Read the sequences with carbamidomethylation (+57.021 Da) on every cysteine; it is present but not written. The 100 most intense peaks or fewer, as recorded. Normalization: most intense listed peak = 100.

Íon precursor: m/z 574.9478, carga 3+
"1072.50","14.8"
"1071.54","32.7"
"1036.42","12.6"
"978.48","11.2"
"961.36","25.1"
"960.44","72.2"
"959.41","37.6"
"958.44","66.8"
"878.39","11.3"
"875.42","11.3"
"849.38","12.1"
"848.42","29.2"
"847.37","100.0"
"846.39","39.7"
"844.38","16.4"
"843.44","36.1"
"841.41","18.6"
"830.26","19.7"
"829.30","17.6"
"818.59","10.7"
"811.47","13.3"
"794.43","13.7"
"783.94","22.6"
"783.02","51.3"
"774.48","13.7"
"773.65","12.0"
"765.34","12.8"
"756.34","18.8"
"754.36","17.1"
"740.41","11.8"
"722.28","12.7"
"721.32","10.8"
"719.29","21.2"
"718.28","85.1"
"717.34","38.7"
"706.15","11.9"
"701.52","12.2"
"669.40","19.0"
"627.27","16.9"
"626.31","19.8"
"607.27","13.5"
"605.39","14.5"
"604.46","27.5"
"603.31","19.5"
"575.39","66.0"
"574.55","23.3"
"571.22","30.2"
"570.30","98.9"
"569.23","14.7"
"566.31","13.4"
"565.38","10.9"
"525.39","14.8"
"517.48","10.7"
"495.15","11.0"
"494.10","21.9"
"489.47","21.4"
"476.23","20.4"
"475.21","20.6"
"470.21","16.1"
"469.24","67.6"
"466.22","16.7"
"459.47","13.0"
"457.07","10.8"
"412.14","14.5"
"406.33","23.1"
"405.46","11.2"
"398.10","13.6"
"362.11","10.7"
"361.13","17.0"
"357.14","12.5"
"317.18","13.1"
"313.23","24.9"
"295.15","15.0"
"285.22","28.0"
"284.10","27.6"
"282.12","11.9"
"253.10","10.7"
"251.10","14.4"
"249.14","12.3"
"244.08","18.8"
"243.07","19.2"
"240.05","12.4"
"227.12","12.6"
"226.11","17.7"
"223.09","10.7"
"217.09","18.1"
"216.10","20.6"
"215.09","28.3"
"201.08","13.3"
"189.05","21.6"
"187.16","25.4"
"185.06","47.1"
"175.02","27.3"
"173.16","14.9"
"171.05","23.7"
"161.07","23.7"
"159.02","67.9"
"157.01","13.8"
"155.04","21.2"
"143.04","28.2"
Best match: SAGPSDHIDSSVTGVQR(+10.01)
Chance of being right: 0.99
PTMs: a heavy SILAC label on R17
Chemical formula: C63[13C]6H113N19[15N]4O28
Precursor mass error: +0.4 ppm
Matched intensity: 31%
Bond coverage: 12 of 16
Residues whose order the peaks leave open: P4-H7, V15-Q16
Assigned peaks:
- y1 +R(+10.01), 185.06
- y3 +VQ, 412.14
- y4 +G, 469.24
- y5 +T, 570.30
- y6 +V, 669.40
- y7 +S, 756.34
- y8 +S, 843.44
- y9 +D, 958.44
- y10 +I, 1071.54
- y14²⁺, 754.36
- y15²⁺ +G, 783.02
- y16²⁺ +A, 818.59
- b2 +SA, 159.02
- b8, 765.34
- b11-H2O, 1036.42
- b4-H2O or y2-H2O, 295.15
- y2 or b4, 313.23
- y4 13C, 470.21
- y5 13C, 571.22
- y8 13C, 844.38
- y9 13C, 959.41
- y10 13C, 1072.50

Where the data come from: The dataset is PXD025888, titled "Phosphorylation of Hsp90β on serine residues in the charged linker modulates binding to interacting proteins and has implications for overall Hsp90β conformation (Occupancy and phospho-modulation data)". The material is from Homo sapiens. The instrument in this experiment was Orbitrap Fusion. Expect fragment mass errors of up to 0.5 m/z.